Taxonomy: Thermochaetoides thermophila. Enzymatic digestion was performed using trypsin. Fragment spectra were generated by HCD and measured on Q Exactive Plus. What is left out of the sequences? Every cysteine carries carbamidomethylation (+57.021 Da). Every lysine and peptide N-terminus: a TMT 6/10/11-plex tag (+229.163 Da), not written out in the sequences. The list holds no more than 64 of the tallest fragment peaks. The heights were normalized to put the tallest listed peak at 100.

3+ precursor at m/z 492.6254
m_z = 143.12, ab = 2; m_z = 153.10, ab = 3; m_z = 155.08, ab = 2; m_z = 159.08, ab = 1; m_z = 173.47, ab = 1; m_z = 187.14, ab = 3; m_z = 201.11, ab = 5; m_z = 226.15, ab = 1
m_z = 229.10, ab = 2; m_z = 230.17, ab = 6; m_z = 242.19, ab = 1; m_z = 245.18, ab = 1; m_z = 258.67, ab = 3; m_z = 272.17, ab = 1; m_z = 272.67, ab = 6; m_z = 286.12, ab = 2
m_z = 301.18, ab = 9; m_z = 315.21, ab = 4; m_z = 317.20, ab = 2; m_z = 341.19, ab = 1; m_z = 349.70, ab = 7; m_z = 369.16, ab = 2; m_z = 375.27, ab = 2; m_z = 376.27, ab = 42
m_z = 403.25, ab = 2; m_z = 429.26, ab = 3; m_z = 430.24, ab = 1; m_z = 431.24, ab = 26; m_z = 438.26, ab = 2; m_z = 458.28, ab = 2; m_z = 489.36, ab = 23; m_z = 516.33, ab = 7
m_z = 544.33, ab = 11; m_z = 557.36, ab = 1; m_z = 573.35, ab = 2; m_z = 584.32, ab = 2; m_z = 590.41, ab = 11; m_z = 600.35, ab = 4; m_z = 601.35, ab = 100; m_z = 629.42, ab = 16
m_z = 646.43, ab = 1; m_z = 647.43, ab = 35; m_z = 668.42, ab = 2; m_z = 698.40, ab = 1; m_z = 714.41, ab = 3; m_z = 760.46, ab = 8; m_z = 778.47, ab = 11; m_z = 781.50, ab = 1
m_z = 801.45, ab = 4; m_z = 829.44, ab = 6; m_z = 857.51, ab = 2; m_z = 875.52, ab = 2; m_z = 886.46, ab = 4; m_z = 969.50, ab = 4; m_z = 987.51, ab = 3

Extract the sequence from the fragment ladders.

The 3+ precursor at m/z 492.6254 corresponds to a neutral mass of 1474.854 Da.

For the y series, read from the C-terminus and start from water plus a proton (19.018):
y1 376.27: +357.25 = K(+229.16)
y2 489.36: +113.09 = L/I
y3 590.41: +101.05 = T
y4 647.43: +57.02 = G
y5 778.47: +131.04 = M
y6 875.52: +97.05 = P
Delta (MH+ - last y): 600.34 = a stretch of undetermined residues

Stepping through the b ions from the N-terminus, beginning from a proton (1.007):
b1 317.20: +316.19 = S with the terminal +229.16
b2 431.24: +114.04 = N
b3 544.33: +113.09 = L/I
b4 601.35: +57.02 = G
b5 698.40: +97.05 = P
b6 829.44: +131.04 = M
b7 886.46: +57.02 = G
b8 987.51: +101.05 = T
Last b -> MH+ - H2O (whole peptide): 470.34 = possibly K(+229.16) + L/I

The matched sequence, SNLGPMGTIK, has a theoretical mass of 1474.858 Da. The masses do not tell L from I, so that choice is not read from the ladders.

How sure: firm, 99%
Peaks accounted for: int GP (155.08), int GT (159.08), int PM-28 (201.11), int PM (229.10), cleaved tag (230.17), y2^2 (245.18), int GPM (286.12), y4-18^2 (315.21), b1 (317.20), y1 (376.27), a2 (403.25), y6-18^2 (429.26), b2 (431.24), y6^2 (438.26), y2 (489.36), a3 (516.33), b3 (544.33), a4 (573.35), b4-17 (584.32), y3 (590.41), b4 (601.35), y4-18 (629.42), y4 (647.43), b5 (698.40), y5-18 (760.46), y5 (778.47), a6 (801.45), b6 (829.44), y6-18 (857.51), y6 (875.52), b7 (886.46), b8-18 (969.50), b8 (987.51)